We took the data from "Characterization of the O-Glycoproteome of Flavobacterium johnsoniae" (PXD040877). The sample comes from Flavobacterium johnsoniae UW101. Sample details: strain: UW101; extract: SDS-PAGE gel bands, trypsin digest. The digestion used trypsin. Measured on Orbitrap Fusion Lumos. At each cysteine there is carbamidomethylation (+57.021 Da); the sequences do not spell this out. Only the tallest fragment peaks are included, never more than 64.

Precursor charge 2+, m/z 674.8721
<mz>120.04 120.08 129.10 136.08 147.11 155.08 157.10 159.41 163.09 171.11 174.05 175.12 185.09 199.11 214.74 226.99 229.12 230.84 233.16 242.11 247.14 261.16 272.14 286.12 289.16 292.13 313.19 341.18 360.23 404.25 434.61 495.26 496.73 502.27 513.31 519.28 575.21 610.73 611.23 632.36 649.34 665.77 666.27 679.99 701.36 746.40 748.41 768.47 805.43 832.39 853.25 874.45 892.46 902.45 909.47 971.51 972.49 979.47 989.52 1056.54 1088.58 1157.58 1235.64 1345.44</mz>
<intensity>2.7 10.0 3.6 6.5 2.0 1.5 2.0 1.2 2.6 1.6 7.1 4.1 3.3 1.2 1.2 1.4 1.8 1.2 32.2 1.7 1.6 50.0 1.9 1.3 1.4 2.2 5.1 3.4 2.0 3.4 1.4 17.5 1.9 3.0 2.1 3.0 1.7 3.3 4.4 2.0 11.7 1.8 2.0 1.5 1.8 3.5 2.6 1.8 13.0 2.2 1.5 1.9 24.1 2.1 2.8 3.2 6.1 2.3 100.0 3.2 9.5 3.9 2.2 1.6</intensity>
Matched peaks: 175.12 y1, 289.16 y2, 502.27 y4, 649.34 y5, 748.41 y6, 805.43 y7, 892.46 y8, 989.52 y9, 495.26 y9²⁺, 1088.58 y10, 1235.64 y11, 261.16 b2, 360.23 b3, 272.14 y2-NH3, 874.45 y8-H2O, 971.51 y9-H2O, 972.49 y9-NH3, 233.16 a2, 129.10 internal GV-CO, 157.10 internal GV, 185.09 internal PS, 242.11 internal PSG, 247.14 internal FV, 341.18 internal VPSG, 120.08 Imm-F
First choice: IFVPSGVFNVNR - 0.99
PTMs: none
Molecular formula: C63H97N17O16
Share of listed intensity explained: 77%
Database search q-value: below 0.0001
Neutral mass: 1347.730 Da
Stretches of unproven order: N9-V10